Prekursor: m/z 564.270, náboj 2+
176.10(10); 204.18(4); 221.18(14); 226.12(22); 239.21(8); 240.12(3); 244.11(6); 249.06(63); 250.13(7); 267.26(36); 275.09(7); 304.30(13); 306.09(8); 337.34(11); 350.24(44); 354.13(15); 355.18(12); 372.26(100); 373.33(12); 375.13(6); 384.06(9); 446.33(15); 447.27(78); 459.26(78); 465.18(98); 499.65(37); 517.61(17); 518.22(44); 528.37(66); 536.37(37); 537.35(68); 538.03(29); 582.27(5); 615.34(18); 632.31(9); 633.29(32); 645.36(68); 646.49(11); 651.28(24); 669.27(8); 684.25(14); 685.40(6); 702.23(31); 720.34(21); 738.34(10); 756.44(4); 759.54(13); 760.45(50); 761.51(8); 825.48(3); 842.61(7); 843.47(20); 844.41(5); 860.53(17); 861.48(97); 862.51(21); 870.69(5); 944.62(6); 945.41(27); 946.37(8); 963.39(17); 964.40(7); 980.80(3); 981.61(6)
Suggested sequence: EHTN[Deamidated]VSSPQK
How sure: high, 99%
Mods: deamidation on N4; Chemical formula: C46H74N14O19; Intensity explained: 53%; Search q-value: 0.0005; Taxon: Bacillus subtilis; Neutral mass: 1126.525 Da; Residues the ladder does not order: Q9-K10
Annotation:
239.21  a2
249.06  b2-H2O
267.26  b2
275.09  y2
350.24  b3-H2O
372.26  y3
373.33  y3+i
459.26  y4
465.18  b4-H2O
499.65  y9^2
582.27  b5
645.36  y6
646.49  y6+i
651.28  b6-H2O
669.27  b6
738.34  b7-H2O
756.44  b7
760.45  y7
761.51  y7+i
825.48  a8
843.47  y8-H2O
861.48  y8
862.51  y8+i
963.39  b9-H2O

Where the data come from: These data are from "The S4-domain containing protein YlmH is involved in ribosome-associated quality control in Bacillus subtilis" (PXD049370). Sample origin: Bacillus subtilis subsp. subtilis str. 168. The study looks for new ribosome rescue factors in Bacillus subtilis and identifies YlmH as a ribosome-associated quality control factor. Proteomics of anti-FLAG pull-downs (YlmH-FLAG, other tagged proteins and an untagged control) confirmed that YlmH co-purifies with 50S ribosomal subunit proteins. Experimental condition: strain: 168; material: cells; medium: LB; extract: anti-FLAG affinity pull-down, in-gel tryptic digest. enzyme=trypsin. Instrument used: Q Exactive Plus. MS2 resolution: low (0.5 m/z tolerance).